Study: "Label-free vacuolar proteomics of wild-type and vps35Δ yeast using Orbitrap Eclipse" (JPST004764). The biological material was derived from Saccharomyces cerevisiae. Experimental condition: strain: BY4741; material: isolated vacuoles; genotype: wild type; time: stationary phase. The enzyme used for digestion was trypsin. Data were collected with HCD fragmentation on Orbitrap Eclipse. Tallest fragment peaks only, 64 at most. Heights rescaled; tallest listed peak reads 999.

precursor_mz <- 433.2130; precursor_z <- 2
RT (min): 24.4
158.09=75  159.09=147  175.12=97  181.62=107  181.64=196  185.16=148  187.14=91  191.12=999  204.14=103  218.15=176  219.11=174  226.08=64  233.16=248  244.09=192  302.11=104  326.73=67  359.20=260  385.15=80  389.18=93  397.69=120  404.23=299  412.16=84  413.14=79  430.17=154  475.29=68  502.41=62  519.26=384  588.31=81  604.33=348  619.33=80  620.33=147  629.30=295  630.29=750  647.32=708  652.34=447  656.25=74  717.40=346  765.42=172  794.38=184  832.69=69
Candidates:
* AFQDWAK [confident]
PTMs: none
Cleavages seen: 5 of 6
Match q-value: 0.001
Organism: Saccharomyces cerevisiae
Neutral mass: 864.411 Da
Fragment assignments: 191.12 a2, 630.29 y5-NH3, 647.32 y5, 519.26 y4, 404.23 y3, 629.30 y5-H2O, 244.09 int QD, 794.38 y6, 218.15 y2, 219.11 b2, 430.17 int QDW, 159.09 imm(W), 397.69 y6++, 302.11 int DW, 389.18 y6-NH3++